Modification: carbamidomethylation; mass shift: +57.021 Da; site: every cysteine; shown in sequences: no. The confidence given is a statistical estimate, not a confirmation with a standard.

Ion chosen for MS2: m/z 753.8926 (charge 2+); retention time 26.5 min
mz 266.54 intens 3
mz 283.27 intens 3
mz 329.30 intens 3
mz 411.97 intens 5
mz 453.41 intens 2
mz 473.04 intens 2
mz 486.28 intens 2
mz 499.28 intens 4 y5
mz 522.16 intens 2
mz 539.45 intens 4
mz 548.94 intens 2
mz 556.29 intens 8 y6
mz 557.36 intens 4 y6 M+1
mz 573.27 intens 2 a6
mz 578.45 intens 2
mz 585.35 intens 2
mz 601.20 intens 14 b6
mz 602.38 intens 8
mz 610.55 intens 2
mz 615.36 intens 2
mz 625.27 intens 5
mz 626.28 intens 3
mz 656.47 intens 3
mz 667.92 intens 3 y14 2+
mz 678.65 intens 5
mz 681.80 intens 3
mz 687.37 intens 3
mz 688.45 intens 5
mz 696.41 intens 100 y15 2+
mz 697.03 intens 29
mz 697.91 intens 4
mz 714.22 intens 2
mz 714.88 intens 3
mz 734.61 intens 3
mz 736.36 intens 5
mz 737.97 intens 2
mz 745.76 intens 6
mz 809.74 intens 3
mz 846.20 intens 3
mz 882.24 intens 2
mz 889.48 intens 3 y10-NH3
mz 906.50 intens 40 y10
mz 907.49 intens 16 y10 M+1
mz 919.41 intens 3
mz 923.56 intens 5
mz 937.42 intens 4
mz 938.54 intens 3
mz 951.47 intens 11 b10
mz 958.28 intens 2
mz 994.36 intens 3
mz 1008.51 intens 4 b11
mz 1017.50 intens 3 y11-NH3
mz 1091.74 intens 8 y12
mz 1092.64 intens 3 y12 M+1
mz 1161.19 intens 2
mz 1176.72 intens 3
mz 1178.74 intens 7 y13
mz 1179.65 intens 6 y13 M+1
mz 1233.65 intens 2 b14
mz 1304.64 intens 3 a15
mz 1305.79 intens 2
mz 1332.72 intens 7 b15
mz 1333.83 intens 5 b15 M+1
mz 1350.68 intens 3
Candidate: DGRSGQPGPVGPAGVR [firm]
Elemental formula: C62H103N23O21; Theoretical neutral mass: 1505.7699 Da; Share of listed intensity explained: 60%; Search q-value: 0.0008; Protein: Collagen alpha-2(I) chain (Col1a2, Q01149); Residues: 1071-1086; Neutral mass: 1505.771 Da; Residues whose order the peaks leave open: G5-Q6, P7-V10, P12-G14

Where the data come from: Origin (species): Mus musculus. The sample: treatment: pulsed SILAC heavy lysine diet. The peptides come from proteins digested with trypsin. The data were collected using CID fragmentation. MS2 resolution: low (0.5 m/z tolerance).